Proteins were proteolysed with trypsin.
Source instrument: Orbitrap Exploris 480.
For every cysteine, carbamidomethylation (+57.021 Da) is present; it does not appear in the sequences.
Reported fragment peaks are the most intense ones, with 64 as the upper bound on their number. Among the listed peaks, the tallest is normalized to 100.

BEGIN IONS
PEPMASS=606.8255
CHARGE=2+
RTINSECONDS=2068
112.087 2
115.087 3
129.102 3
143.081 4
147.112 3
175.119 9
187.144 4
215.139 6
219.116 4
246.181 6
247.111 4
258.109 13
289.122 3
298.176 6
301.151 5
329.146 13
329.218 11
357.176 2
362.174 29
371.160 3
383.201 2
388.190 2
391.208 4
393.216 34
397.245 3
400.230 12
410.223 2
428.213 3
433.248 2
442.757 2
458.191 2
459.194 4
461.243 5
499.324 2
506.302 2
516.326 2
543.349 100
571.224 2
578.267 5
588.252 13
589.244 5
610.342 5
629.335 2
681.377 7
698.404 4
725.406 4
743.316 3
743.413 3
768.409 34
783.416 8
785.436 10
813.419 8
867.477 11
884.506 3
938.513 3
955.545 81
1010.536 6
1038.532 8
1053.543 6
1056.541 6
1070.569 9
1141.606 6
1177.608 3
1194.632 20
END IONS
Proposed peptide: AADAVSAARPGAR [near certain, 99%]
Mods: none | Mass error: -0.5 ppm | Explained intensity: 46% | Bonds covered: 8 of 12 | Cleavage: one end was not made by the enzyme | Residues whose order the peaks leave open: A7-R9, P10-A12
Fragment assignments: y1 (175.119) | y4 (400.230) | y7 (698.404) | y8 (785.436) | y9 (884.506) | y9²⁺ (442.757) | y10 (955.545) | y11 (1070.569) | y12 (1141.606) | b2 (143.081) | b3 (258.109) | b4 (329.146) | b5 (428.213) | b9 (813.419) | b12 (1038.532) | y4-NH3 (383.201) | y6-NH3 (610.342) | y7-NH3 (681.377) | y8-NH3 (768.409) | y9-NH3 (867.477) | y10-NH3 (938.513) | y11-NH3 (1053.543) | a2 (115.087) | a4 (301.151) | a12 (1010.536) | ADAV internal (357.176) | imm. R-NH3 (112.087)